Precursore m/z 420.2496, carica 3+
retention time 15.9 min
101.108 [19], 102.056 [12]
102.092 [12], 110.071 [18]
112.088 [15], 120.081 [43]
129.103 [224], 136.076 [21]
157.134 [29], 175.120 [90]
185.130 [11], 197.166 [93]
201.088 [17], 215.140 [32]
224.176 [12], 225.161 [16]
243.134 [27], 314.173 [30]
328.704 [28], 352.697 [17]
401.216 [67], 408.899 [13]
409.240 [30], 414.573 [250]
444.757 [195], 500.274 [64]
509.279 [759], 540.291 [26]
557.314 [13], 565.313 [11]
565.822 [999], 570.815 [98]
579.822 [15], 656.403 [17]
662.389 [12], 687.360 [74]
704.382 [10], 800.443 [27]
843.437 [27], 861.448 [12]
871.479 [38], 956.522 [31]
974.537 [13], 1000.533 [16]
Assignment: KIEAIFRPER
Probability: 0.99
Modifications: none | Calculated mass: 1257.7194 Da | Precursor error: +6.0 ppm | Share of listed intensity explained: 82% | Cleavages seen: 8 of 9 | Protein match: Nitrogen regulatory protein P-II (glnB, Q6M151) | Measured neutral mass: 1257.727 Da | Order taken from the database: P8-E9
Matched peaks:
- y(9)(2+), 565.822
- y(8)(2+), 509.279
- precursor-NH3(3+), 414.573
- y(7)(2+), 444.757
- y(1), 175.120
- y(5)-NH3, 687.360
- y(3), 401.216
- y(8)-H2O(2+), 500.274
- imm(F), 120.081
- y(7)-NH3, 871.479
- internal IE-CO, 215.140
- internal IEA, 314.173
- y(6)(2+), 409.240
- internal AI-CO, 157.134
- internal IE, 243.134
- y(6)-NH3, 800.443
- y(4)-NH3, 540.291
- a(1), 101.108
- y(5)(2+), 352.697
- internal EA, 201.088
- y(8)-NH3, 1000.533
- b(2)-NH3, 225.161
- imm(R-NH3), 112.088
- y(4), 557.314
- imm(E), 102.056
- b(2)-H2O, 224.176
- internal AI, 185.130
- y(5), 704.382

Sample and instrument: Species listed for the study: Nitratidesulfovibrio vulgaris str. Hildenborough and Methanococcus maripaludis S2. Sample conditions: material: whole cells; medium: CCMA medium, anaerobic, 37 °C; time: stationary phase. Enzymatic digestion was performed using trypsin. Instrument = Orbitrap Exploris 480; fragmentation = HCD.